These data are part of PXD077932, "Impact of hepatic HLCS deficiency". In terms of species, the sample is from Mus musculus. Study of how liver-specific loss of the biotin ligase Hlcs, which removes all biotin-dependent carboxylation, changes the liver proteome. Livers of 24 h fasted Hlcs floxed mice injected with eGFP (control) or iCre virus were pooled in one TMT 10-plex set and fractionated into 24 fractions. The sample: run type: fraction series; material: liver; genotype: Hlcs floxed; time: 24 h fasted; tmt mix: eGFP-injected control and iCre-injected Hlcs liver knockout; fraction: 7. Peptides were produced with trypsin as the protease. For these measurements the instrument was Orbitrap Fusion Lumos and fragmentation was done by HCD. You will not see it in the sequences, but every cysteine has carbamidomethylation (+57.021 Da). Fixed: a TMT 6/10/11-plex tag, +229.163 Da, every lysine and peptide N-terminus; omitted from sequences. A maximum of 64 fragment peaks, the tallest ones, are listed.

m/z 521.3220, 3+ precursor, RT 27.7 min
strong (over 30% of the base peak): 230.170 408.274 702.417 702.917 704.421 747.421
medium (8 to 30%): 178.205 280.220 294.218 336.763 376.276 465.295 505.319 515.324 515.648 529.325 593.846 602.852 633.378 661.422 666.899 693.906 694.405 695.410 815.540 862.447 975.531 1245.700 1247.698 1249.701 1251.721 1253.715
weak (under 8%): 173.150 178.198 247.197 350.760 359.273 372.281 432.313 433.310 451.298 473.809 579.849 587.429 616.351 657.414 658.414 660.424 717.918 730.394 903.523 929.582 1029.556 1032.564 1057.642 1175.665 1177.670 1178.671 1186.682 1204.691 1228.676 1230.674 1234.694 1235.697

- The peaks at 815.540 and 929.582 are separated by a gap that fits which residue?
  Measured gap 114.042 versus residue mass 114.043: a match to asparagine (N).

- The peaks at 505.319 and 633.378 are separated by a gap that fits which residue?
  That is a gap of 128.059, so it matches glutamine (Q) (residue mass 128.059).

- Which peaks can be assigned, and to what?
  376.28 y(1)+
505.32 y(2)+
633.38 y(3)+
747.42 y(4)+
862.45 y(5)+
975.53 y(6)+
587.43 b(1)+
294.22 b(1)++
350.76 b(2)++
815.54 b(3)+
408.27 b(3)++
929.58 b(4)+
465.30 b(4)++
1057.64 b(5)+
529.33 b(5)++
1186.68 b(6)+
593.85 b(6)++
616.35 y(3)-NH3+
730.39 y(4)-NH3+
515.32 prec-H2O+++
515.65 prec-NH3+++
230.17 intact tag

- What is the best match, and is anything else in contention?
  KLDNQEK
Confidence: 99%

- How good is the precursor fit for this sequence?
  Theory gives m/z 521.3221; the error is then -0.1 ppm.

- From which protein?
  ATP-dependent DNA/RNA helicase DHX36 (Dhx36, Q8VHK9), residues 132 to 138.

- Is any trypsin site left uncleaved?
  1: after K1.

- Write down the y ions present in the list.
  y1, y2, y3, y4, y5 and y6.